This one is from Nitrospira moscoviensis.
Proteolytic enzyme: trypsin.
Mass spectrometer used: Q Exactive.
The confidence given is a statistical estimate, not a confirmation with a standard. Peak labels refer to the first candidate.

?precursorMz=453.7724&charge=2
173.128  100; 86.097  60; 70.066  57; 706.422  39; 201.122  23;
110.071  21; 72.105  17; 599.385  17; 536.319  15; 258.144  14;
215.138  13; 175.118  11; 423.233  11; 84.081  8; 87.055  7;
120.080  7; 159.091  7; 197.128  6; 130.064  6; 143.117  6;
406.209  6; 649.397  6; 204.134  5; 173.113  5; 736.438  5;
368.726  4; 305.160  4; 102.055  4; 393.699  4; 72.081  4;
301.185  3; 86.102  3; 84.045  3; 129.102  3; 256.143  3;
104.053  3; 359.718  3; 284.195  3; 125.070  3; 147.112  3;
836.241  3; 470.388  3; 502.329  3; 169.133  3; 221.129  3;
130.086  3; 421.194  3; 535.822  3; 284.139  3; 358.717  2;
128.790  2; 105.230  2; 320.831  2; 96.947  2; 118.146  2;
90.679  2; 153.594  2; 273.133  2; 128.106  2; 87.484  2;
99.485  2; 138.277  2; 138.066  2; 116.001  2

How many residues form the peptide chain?
8 residues.

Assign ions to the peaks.
175.118 is y1+, 423.233 is y3+, 536.319 is y4+, 649.397 is y5+, 706.422 is y6+, 201.122 is b2+, 258.144 is b3+, 305.160 is y2-NH3+, 406.209 is y3-NH3+, 173.128 is a2+, 197.128 is internal IT-H2O, 215.138 is internal IT, 284.195 is internal LGL, 86.097 is L/I immonium, 120.080 is F immonium

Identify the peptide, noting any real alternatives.
* SLGLITFR (99%)

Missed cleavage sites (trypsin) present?
No missed sites.

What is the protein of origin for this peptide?
Outer membrane protein assembly factor BamA (NITMOv2_3540, A0A0K2GH52), residues 494 to 501.

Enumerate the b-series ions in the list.
b2 and b3.

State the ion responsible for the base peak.
The peak at m/z 173.128 is a2+: the first 2 residues (SL), charge 1+, minus CO.